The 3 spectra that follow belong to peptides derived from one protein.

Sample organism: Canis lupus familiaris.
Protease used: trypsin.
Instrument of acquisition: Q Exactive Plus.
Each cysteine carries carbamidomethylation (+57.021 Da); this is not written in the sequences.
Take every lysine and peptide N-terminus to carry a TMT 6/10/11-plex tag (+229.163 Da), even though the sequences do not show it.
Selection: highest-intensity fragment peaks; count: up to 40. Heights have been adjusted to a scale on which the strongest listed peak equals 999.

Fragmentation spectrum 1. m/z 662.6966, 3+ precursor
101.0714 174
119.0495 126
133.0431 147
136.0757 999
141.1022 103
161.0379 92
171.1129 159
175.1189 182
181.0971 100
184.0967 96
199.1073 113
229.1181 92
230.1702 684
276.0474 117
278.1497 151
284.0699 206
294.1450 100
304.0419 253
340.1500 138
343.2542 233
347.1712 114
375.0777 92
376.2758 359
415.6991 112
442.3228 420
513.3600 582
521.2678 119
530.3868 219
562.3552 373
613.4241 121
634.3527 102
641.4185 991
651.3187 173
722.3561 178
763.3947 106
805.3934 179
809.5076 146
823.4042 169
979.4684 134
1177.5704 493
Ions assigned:
| m/z | ion |
|---|---|
| 175.1189 | y1+ +R |
| 521.2678 | y5+ |
| 634.3527 | y6+ +L |
| 763.3947 | y7+ +E |
| 979.4684 | y9+ +SE |
| 1177.5704 | y11+ +PT |
| 343.2542 | b1+ +L |
| 442.3228 | b2+ +V |
| 513.3600 | b3+ +A |
| 641.4185 | b4+ +Q |
| 809.5076 | b6+ +PA |
| 613.4241 | a4+ |
| 101.0714 | imm Q |
| 230.1702 | cleaved tag |
Sequences that fit:
1. LVAQPAPTSEELTSASR	99%

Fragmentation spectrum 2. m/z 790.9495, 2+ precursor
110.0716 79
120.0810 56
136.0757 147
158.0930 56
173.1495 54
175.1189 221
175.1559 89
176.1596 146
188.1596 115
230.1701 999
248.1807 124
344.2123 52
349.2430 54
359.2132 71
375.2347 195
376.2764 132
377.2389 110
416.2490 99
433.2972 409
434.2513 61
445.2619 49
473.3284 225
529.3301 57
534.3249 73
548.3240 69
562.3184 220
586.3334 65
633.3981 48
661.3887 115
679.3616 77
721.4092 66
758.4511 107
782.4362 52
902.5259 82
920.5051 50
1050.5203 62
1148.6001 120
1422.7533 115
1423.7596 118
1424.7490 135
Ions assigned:
| m/z | ion |
|---|---|
| 376.2764 | y1+ +K |
| 433.2972 | y2+ +G |
| 548.3240 | y3+ +D |
| 679.3616 | y4+ +M |
| 920.5051 | y6+ +QL |
| 377.2389 | b1+ +F |
| 562.3184 | b3+ +GQ |
| 661.3887 | b4+ +V |
| 902.5259 | b6+ +QL |
| 1148.6001 | b8+ +MD |
| 416.2490 | b2-H2O+ |
| 349.2430 | a1+ |
| 534.3249 | a3+ |
| 782.4362 | prec-NH3++ |
| 120.0810 | imm F |
| 230.1701 | cleaved tag |
Sequences that fit:
1. FGQVQLMDGK	99%

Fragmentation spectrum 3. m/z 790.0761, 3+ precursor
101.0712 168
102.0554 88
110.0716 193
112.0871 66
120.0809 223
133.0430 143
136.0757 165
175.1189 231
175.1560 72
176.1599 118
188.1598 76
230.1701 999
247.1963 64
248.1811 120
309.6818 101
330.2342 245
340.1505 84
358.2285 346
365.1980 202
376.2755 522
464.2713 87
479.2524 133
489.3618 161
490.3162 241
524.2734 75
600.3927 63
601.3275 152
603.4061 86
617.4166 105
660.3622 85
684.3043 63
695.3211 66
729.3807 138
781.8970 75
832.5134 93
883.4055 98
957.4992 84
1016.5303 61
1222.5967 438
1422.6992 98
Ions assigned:
| m/z | ion |
|---|---|
| 376.2755 | y1+ +K |
| 489.3618 | y2+ +I |
| 617.4166 | y3+ +Q |
| 832.5134 | y5+ +SQ |
| 464.2713 | b2+ +FS |
| 601.3275 | b3+ +H |
| 729.3807 | b4+ +Q |
| 365.1980 | b4++ |
| 957.4992 | b6+ +LN[Deamidated] |
| 479.2524 | b6++ |
| 695.3211 | b10++ |
| 600.3927 | y3-NH3+ |
| 101.0712 | imm Q |
| 110.0716 | imm H |
| 120.0809 | imm F |
| 133.0430 | imm C(cam) |
| 230.1701 | cleaved tag |
Sequences that fit:
1. FSHQLN[Deamidated]SQGCFSQQIK	98%

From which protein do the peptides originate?
Alpha-2-macroglobulin (A2M, A0A8C0PDB0).

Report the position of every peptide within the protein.
FSHQLNSQGCFSQQIK (290-305), FGQVQLMDGK (366-375), LVAQPAPTSEELTSASR (1218-1234).

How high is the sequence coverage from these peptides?
43 of its 1475 residues (3%).